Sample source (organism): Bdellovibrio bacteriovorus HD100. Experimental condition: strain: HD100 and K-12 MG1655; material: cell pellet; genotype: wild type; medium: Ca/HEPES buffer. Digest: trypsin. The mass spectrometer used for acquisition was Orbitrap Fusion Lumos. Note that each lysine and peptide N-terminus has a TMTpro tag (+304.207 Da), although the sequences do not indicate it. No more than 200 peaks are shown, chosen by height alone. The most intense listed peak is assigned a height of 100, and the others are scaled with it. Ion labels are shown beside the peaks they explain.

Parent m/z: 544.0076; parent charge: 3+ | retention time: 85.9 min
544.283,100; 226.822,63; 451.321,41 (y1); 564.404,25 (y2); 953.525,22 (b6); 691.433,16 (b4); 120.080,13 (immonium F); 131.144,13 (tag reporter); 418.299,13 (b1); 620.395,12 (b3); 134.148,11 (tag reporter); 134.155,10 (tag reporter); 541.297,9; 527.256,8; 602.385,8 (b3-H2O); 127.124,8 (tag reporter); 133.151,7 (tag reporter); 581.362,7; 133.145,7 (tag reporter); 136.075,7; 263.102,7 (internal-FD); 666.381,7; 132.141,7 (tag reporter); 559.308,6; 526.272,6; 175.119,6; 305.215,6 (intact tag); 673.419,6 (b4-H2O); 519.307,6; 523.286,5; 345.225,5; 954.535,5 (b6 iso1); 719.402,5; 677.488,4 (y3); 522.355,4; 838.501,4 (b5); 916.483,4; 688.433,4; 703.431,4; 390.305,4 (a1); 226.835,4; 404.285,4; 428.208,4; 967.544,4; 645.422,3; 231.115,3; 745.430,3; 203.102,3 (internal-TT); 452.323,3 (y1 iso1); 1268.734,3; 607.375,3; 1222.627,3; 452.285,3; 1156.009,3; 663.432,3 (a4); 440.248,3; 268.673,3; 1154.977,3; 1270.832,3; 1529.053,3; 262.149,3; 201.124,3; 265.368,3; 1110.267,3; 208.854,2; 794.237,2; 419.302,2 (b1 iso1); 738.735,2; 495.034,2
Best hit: ITTAFDIIK
Match probability: 99%
Other possibilities: -
Formula: C64[13C]14H130N12[15N]4O20; Precursor error: +0.7 ppm; Share of listed intensity explained: 44%; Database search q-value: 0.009; Source protein: Glutamate synthase (glt, Q6MKY5); Taxon: Bdellovibrio bacteriovorus; Order not fixed by the main ion series: none